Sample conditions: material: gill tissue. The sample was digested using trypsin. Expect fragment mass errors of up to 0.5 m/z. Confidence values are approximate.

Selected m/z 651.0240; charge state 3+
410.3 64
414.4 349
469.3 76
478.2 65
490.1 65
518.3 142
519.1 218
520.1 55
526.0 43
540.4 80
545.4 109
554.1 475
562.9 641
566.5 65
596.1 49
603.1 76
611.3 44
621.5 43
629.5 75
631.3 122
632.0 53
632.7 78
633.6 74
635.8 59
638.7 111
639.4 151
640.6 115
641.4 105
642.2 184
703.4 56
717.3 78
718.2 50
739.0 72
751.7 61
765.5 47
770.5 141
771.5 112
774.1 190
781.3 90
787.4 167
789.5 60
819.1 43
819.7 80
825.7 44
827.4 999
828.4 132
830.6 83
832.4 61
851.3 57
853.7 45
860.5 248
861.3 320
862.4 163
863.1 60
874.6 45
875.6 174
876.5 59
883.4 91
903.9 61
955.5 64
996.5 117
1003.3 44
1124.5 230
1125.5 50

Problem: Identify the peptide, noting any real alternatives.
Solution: GSFLNNHILQPVLQWGK
Estimated confidence: 0.99

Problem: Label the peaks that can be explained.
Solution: 414.4 [y7²⁺], 518.3 [y4], 519.1 [b5], 520.1 [b5 13C], 562.9 [b10²⁺], 611.3 [b11²⁺], 631.3 [y5], 774.1 [y13²⁺], 781.3 [b14²⁺], 827.4 [y7], 828.4 [y7 13C], 830.6 [y14²⁺], 874.6 [b15²⁺], 883.4 [b8], 903.9 [y15²⁺], 955.5 [y8], 996.5 [b9], 1124.5 [b10], 1125.5 [b10 13C]

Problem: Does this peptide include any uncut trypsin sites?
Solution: Zero missed sites.

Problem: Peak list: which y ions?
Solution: y4, y5, y7, y8, y13, y14 and y15.